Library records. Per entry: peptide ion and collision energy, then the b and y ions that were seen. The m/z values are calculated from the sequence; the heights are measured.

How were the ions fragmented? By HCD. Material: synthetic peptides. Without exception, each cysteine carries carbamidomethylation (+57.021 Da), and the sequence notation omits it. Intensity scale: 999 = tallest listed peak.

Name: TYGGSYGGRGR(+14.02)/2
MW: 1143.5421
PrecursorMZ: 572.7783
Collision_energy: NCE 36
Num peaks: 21
189.135 150 y1
246.156 120 y2
258.654 80 y5²⁺
265.118 609 b2
322.140 190 b3
340.185 170 y6²⁺
379.161 50 b4
383.701 90 y7²⁺
412.212 180 y8²⁺
440.723 739 y9²⁺
459.279 40 y4
466.193 40 b5
516.300 190 y5
522.255 999 y10²⁺
679.363 130 y6
766.395 100 y7
823.417 140 y8
880.438 739 y9
899.401 40 b9
956.422 50 b10
1043.502 20 y10

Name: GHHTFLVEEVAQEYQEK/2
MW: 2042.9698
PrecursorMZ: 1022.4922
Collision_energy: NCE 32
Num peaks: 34
147.113 200 y1
195.088 979 b2
276.155 529 y2
332.147 729 b3
404.214 330 y3
433.194 689 b4
525.754 280 b9²⁺
567.277 969 y4
575.288 110 b10²⁺
580.263 420 b5
610.807 140 b11²⁺
674.836 80 b12²⁺
693.347 649 b6
696.320 599 y5
739.357 160 b13²⁺
792.415 679 b7
824.378 400 y6
895.416 959 y7
921.458 320 b8
925.452 749 y15²⁺
994.484 410 y8
1050.500 450 b9
1123.527 400 y9
1149.569 420 b10
1220.606 310 b11
1252.569 999 y10
1348.664 160 b12
1351.638 789 y11
1464.722 539 y12
1477.707 160 b13
1611.790 629 y13
1640.770 70 b14
1712.838 500 y14
1849.897 130 y15

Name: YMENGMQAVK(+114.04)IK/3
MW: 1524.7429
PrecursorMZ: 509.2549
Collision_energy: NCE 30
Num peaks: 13
147.113 230 y1
260.197 250 y2
295.111 150 b2
424.154 80 b3
502.335 809 y3
595.218 500 b5
601.403 599 y4
672.440 999 y5
726.259 110 b6
800.499 320 y6
854.317 70 b7
931.539 40 y7
988.561 50 y8